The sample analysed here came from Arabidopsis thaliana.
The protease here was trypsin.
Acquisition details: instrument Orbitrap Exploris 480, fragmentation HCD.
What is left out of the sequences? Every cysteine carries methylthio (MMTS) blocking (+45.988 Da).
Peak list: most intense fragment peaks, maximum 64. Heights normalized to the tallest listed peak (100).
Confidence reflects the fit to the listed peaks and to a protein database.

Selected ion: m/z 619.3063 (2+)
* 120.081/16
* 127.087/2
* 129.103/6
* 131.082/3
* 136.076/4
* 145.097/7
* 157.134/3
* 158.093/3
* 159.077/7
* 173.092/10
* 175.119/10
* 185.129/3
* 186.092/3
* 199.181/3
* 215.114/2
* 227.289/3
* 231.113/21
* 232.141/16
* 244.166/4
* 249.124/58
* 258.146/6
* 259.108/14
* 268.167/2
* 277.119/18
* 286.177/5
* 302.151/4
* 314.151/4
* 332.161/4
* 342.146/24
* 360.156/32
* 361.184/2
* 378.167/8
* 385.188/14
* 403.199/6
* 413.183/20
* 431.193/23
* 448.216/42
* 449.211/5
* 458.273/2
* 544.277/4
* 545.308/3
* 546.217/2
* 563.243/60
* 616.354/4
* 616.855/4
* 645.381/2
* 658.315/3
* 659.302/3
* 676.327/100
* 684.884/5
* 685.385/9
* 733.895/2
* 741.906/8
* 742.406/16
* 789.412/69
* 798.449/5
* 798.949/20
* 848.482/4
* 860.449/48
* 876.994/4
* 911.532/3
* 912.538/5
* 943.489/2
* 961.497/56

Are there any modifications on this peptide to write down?
No modification to report.

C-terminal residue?
R (arginine).

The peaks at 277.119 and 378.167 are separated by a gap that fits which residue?
Between the peaks lies a gap of 101.048, matching threonine (T), for which the residue mass is 101.048.

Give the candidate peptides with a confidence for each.
EFTALLDSEGR [very strong]

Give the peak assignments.
175.119 -> y1, 232.141 -> y2, 361.184 -> y3, 448.216 -> y4, 563.243 -> y5, 676.327 -> y6, 789.412 -> y7, 860.449 -> y8, 961.497 -> y9, 277.119 -> b2, 378.167 -> b3, 158.093 -> y1-NH3, 215.114 -> y2-NH3, 546.217 -> y5-NH3, 658.315 -> y6-H2O, 659.302 -> y6-NH3, 943.489 -> y9-H2O, 259.108 -> b2-H2O, 360.156 -> b3-H2O, 431.193 -> b4-H2O, 544.277 -> b5-H2O, 249.124 -> a2, 145.097 -> int TA-CO, 157.134 -> int AL-CO, 173.092 -> int TA, 185.129 -> int AL, 268.167 -> int TAL-H2O, 286.177 -> int TAL, 120.081 -> immonium F